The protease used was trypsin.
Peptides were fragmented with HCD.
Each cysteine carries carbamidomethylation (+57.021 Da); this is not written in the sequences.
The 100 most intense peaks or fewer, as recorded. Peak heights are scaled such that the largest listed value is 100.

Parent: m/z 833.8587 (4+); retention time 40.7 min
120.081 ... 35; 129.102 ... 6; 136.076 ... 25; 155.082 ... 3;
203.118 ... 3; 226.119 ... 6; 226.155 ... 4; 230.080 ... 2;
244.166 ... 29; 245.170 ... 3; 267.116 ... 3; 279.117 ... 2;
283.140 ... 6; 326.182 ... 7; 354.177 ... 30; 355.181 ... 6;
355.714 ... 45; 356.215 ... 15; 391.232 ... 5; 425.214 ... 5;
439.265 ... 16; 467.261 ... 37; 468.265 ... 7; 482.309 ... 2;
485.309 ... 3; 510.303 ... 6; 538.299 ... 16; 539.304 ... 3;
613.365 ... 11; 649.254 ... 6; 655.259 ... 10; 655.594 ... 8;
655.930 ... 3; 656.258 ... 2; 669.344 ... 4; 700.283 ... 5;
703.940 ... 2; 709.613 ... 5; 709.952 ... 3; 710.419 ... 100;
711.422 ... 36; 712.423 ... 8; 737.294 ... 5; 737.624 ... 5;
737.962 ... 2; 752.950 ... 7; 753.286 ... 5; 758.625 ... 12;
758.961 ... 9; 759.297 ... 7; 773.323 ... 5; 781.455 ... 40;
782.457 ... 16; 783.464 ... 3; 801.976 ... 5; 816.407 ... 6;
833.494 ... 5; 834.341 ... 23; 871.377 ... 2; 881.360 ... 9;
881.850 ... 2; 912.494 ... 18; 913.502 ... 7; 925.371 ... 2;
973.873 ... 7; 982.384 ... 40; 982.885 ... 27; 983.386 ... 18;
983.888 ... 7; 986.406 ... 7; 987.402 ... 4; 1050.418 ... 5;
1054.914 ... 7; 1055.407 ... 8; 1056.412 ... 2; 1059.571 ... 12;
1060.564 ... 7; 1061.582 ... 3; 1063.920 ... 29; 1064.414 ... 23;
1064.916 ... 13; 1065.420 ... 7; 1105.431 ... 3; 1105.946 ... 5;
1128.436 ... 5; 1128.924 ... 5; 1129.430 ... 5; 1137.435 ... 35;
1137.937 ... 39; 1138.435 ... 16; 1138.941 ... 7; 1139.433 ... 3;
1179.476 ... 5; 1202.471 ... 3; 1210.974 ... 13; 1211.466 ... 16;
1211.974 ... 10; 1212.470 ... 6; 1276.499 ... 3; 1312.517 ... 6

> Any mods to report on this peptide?
Yes, record oxidation on M20.

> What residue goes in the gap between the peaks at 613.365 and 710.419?
Gap: 97.054 | Match: proline (P) | Residue mass: 97.053

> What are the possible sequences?
- APDTNKEDDSKDNDSESDYM[Oxidation]FMAPGAGAIPK: very high, 99%

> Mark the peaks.
y8: 710.419
y8++: 355.714
y9: 781.455
b18++: 982.384
b20++ 13C: 1137.937
int PGAGAI: 467.261
y8 13C: 711.422
b20++: 1137.435
immonium F: 120.081
int PGAGA: 354.177
b19++: 1063.920
y2: 244.166
b18++ 13C: 982.885
immonium Y: 136.076
b19++ 13C: 1064.414
y10: 912.494
b18++ 13C2: 983.386
b20++ 13C2: 1138.435
y9 13C: 782.457
b21++ 13C: 1211.466
y8++ 13C: 356.215
b21++: 1210.974
b19++ 13C2: 1064.916
b20+++: 758.625
y11: 1059.571
y7: 613.365
b21++ 13C2: 1211.974
b18+++: 655.259
b20+++ 13C: 758.961
b16++: 881.360
b18+++ 13C: 655.594
b19-H2O++ 13C: 1055.407
y8 13C2: 712.423
b19-H2O++: 1054.914
y10 13C: 913.502
b18-NH3++: 973.873
b20+++ 13C2: 759.297
b19++ 13C3: 1065.420
b20++ 13C3: 1138.941
b9: 986.406
int PGAGAI 13C: 468.265
b18++ 13C3: 983.888
int PGAG: 283.140
b21++ 13C3: 1212.470
y1-H2O: 129.102
int PGAGA 13C: 355.181
int APG: 226.119
b14++: 773.323
y9++: 391.232
b20-H2O++: 1128.436
b19+++: 709.613
b9 13C: 987.402
y2-H2O: 226.155
int PG: 155.082
b22++: 1276.499
b18+++ 13C2: 655.930
b19+++ 13C: 709.952
y2 13C: 245.170
y5: 485.309
y9 13C2: 783.464
b18+++ 13C3: 656.258
int FM: 279.117
b8: 871.377

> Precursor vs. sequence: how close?
The calculated m/z comes out at 833.8606, for an error of -2.3 ppm.

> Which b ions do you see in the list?
b8, b9, b14, b16, b18, b19, b20, b21 and b22.